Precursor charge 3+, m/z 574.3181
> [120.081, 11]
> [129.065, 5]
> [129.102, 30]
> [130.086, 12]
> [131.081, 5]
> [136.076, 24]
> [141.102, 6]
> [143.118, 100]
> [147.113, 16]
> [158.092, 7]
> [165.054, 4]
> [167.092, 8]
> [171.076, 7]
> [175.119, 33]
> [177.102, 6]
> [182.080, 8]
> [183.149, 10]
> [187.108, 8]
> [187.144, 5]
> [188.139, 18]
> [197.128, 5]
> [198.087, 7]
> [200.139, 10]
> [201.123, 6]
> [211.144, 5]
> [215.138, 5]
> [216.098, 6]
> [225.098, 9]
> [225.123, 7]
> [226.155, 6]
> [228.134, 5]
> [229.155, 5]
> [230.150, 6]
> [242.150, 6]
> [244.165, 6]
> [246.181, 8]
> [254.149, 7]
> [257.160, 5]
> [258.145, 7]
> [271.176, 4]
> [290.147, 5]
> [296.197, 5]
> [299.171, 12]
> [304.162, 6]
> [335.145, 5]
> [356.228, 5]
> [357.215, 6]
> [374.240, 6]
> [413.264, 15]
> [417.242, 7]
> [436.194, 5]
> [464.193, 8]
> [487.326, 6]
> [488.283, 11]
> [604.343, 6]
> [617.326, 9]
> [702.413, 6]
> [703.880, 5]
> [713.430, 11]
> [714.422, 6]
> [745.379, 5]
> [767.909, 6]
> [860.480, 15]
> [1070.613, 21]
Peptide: [Carbamidomethyl]-LQQSHPLSASQIQVK
P(correct): 0.65
Alternatives: something unlisted - 0.35
Neutral mass: 1719.932 Da
Interpreted peaks:
147.113	y1
246.181	y2
374.240	y3
487.326	y4
244.165	y4++
702.413	y6
860.480	y8
1070.613	y10
604.343	y11++
299.171	b2
129.102	y1-H2O
130.086	y1-NH3
229.155	y2-NH3
356.228	y3-H2O
357.215	y3-NH3
143.118	a1
271.176	a2

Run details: Sample conditions: genotype: wild type. Cleavage enzyme: trypsin. Peptides were fragmented with HCD.